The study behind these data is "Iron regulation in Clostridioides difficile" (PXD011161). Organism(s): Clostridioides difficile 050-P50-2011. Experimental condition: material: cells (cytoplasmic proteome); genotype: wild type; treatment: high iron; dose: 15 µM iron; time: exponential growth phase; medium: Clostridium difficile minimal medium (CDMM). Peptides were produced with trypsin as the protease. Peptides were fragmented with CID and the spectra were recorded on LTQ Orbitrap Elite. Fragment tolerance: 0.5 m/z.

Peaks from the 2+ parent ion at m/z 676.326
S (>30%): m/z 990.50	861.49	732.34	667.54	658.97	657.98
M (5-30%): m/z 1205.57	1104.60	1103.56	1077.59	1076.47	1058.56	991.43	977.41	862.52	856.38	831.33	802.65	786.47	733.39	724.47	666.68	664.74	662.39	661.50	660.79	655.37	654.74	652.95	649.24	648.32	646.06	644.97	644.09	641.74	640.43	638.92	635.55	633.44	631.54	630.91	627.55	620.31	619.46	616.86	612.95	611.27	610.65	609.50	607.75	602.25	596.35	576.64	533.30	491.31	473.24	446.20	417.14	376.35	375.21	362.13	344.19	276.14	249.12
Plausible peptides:
#1 M(ox)TLEEAQSAVEK | very high
Modified residues: oxidation on M1; Theoretical neutral mass: 1350.6337 Da; Share of listed intensity explained: 50%; Cleavages seen: 10 of 11; Termini: one end was not made by the enzyme; Order not fixed by the main ion series: M1-T2
Peaks accounted for: 276.14: y2 +EK; 375.21: y3 +V; 446.20: y4 +A; 533.30: y5 +S; 661.50: y6 +Q; 732.34: y7 +A; 861.49: y8 +E; 990.50: y9 +E; 1103.56: y10 +L; 249.12: b2 +M(ox)T; 362.13: b3 +L; 491.31: b4 +E; 620.31: b5 +E; 977.41: b9; 1076.47: b10 +V; 1205.57: b11 +E; 344.19: b3-H2O; 473.24: b4-H2O; 602.25: b5-H2O; 1058.56: b10-H2O; 667.54: precursor-H2O++; 733.39: y7 13C; 862.52: y8 13C; 991.43: y9 13C; 1104.60: y10 13C